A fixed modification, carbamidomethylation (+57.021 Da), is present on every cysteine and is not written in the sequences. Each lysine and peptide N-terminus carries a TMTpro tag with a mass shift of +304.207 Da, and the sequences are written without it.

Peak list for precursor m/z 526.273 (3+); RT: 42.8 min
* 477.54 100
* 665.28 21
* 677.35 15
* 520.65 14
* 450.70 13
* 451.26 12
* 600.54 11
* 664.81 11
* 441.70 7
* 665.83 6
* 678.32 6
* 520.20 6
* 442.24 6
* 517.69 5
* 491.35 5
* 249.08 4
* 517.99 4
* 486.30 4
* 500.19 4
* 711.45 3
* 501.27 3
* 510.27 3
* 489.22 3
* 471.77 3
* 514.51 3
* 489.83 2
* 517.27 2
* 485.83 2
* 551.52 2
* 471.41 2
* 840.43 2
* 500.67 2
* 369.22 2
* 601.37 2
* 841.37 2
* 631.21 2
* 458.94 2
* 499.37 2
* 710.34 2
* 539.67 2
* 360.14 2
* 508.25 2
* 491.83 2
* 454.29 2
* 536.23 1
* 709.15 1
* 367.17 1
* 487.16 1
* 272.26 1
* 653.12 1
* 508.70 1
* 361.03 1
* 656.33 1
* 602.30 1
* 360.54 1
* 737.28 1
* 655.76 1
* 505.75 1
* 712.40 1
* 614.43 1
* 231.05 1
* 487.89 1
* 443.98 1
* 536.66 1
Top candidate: EGADYHTNLPR (confidence 0.99)
Mods: only the fixed ones | Chemical formula: C62[13C]7H106N18[15N]2O22 | Calculated mass: 1575.7966 Da | Intensity explained: 22% | Cleavages seen: 4 of 10 | From protein: Methyltransferase domain-containing protein (KY5_1944c, A0A291Q5S7) | Location: 146-156 | Precursor neutral mass: 1575.797 Da | Order not fixed by the main ion series: E1-G2, A3-D4, T7-R11
Annotation: y6²⁺ = 369.22 | y7²⁺ = 450.70 | b6²⁺ = 489.22 | b2 = 491.35 | parent-H2O³⁺ = 520.65 | y5 = 600.54 | y5 iso1 = 601.37 | b4 = 677.35 | b4 iso1 = 678.32 | b5 = 840.43

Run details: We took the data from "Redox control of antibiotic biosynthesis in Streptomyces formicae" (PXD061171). Source species: Streptomyces formicae. Recorded for this sample: material: whole-cell biomass; medium: SFM agar; time: 5 days growth. Digested with trypsin. Peptides were fragmented with CID and the spectra were recorded on Orbitrap Eclipse. MS2 resolution: low (0.5 m/z tolerance).